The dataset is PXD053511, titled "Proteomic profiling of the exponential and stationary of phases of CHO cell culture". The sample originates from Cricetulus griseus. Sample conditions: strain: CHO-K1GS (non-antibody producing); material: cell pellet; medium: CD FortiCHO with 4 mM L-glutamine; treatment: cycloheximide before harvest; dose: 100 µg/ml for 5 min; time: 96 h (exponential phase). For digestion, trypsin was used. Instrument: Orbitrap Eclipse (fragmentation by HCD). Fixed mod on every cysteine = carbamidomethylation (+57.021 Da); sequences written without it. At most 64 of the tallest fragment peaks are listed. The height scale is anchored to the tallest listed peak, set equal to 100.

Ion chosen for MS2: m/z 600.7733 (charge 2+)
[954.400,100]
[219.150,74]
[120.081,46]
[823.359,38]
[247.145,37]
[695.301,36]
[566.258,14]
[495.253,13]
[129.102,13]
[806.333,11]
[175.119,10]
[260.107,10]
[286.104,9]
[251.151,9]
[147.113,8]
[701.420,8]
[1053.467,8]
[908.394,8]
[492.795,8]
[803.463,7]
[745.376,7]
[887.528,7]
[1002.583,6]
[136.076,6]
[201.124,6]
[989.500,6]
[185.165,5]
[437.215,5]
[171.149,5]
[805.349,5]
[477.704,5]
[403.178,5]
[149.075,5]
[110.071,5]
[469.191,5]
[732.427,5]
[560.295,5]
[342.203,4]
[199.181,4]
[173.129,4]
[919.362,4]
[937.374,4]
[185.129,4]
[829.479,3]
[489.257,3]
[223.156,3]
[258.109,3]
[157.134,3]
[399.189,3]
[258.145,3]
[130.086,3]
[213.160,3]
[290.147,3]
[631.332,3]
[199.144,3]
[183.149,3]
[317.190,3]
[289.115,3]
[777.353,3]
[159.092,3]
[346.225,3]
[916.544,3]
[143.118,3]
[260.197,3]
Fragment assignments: 175.12 -> y1, 290.15 -> y2, 437.22 -> y3, 566.26 -> y4, 695.30 -> y5, 823.36 -> y6, 954.40 -> y7, 477.70 -> y7++, 1053.47 -> y8, 247.15 -> b2, 805.35 -> y6-H2O, 806.33 -> y6-NH3, 403.18 -> y6-H2O++, 937.37 -> y7-NH3, 469.19 -> y7-NH3++, 219.15 -> a2, 258.11 -> int QE, 260.11 -> int MQ, 120.08 -> F immonium
Assignment: FVMQEEFS[+27.9949]R (confidence 90%)
PTMs: formylation on S8
Chemical formula: C53H77N13O17S
Theoretical neutral mass: 1199.5281 Da
Error: +3.3 ppm
Share of listed intensity explained: 65%
Bonds covered: 8 of 8
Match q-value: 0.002
Observed mass: 1199.532 Da
Order not fixed by the main ion series: none